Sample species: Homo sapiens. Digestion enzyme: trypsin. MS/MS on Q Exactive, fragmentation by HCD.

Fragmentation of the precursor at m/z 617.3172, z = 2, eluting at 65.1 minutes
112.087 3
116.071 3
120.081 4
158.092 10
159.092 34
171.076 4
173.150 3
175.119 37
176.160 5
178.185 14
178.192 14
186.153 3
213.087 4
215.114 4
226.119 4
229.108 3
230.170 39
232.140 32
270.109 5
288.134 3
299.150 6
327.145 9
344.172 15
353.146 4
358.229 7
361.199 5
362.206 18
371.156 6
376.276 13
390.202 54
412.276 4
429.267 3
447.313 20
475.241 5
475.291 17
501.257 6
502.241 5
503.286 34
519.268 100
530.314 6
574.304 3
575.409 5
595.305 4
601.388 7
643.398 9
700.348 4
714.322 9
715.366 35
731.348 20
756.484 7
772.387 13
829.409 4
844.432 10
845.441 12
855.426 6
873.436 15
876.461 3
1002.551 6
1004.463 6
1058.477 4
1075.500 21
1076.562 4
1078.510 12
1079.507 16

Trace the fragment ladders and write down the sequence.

The precursor at m/z 617.3172 with charge 2+ has a neutral mass of 1232.620 Da.

We read the y series from the C-terminus, starting from water plus a proton (19.018):
y1 175.119: +156.101 = R
y2 361.199: +186.080 = W
y4 519.268: +158.069 = possibly A + S, or G + T (order not shown)
y6 731.348: +212.080 = possibly D + P (order not shown)
y7 844.432: +113.084 = L/I
Beyond the last y ion, up to the whole peptide (MH+): 389.20 = C(+57.02) with the terminal +229.16

b series | from N-terminus | start H+ (1.007):
b1 390.202: +389.195 = C(+57.02) with the terminal +229.16
b2 503.286: +113.084 = L/I
b4 715.366: +212.080 = possibly D + P (order not shown)
b5 772.387: +57.021 = G
b6 873.436: +101.049 = T
How far from the last b ion to MH+ minus water? 342.18 = possibly R + W (order not shown)

So far the sequence reads (tmt)-C(cam)L[212.080]GTWR, with masses in place of the unread parts. Mass does not tell L from I, so L stands for either.

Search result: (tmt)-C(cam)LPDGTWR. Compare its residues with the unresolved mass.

212.080 Da is PD, whose residues add up to 212.080.
The whole peptide comes to 1232.617 Da, against 1232.620 measured.

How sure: 0.99
Peak assignments: imm. R-NH3 112.087; y1-NH3 158.092; imm. W 159.092; y1 175.119; internal-PD 213.087; tag ion 230.170; internal-PDG 270.109; internal-TW 288.134; y2-NH3 344.172; y2 361.199; a1 362.206; internal-PDGT 371.156; b1 390.202; a2 475.291; y4-H2O 501.257; y4-NH3 502.241; b2 503.286; y4 519.268; y6-NH3 714.322; b4 715.366; y6 731.348; b5 772.387; y7 844.432; a6 845.441; b6-H2O 855.426; b6 873.436